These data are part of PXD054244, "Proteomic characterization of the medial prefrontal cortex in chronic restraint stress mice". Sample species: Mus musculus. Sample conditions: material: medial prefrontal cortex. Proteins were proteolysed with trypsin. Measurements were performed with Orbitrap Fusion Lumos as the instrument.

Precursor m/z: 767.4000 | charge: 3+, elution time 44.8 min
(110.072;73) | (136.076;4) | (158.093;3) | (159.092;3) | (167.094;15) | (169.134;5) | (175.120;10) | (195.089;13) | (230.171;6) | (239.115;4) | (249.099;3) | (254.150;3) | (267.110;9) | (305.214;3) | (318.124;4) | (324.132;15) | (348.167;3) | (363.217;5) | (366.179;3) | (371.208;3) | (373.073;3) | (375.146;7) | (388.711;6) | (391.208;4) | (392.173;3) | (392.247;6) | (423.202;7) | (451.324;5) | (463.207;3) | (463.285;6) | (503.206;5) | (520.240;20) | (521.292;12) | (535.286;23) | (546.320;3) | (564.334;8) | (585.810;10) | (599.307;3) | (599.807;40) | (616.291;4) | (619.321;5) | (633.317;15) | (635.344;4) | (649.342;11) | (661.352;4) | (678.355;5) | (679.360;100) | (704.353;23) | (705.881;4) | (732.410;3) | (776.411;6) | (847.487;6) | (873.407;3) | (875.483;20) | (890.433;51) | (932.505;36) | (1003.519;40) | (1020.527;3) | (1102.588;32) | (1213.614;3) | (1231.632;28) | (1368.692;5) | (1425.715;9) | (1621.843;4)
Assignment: (tmtpro)-SATDPVGHEVIWALGAGC(cam)R
Match probability: 0.99
Calculated monoisotopic mass: 2299.1704 Da
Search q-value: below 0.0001
Source protein: F-box only protein 41 (Fbxo41, Q6NS60)
Protein positions: 691-709
Species: Mus musculus
Neutral mass: 2299.178 Da
Order not shown by the fragments: L14-G15, G17-C18
Peak annotations: y1 (175.120), y3 (392.173), y4 (463.207), y6 (633.317), y7 (704.353), y8 (890.433), y9 (1003.519), y10 (1102.588), y11 (1231.632), y12 (1368.692), y13 (1425.715), y15 (1621.843), b1 (392.247), b2 (463.285), b3 (564.334), b4 (679.360), b5 (776.411), b6 (875.483), b7 (932.505), b8²⁺ (535.286), b9²⁺ (599.807), b10²⁺ (649.342), b11²⁺ (705.881), y1-NH3 (158.093), y2-NH3 (318.124), y3-NH3 (375.146), y5-NH3 (503.206), y6-NH3 (616.291), y8-NH3 (873.407), y11-H2O (1213.614), b3-H2O (546.320), b4-H2O (661.352), a6 (847.487), int GH-CO (167.094), int GH (195.089), int HE-CO (239.115), int HE-H2O (249.099), int PVG (254.150), int HE (267.110), int GHE (324.132), int HEV-H2O (348.167), int HEV (366.179), int IWA (371.208), int PVGH (391.208), int VGHE (423.202), int PVGHEV (619.321), immonium H (110.072), immonium W (159.092), intact tag (305.214)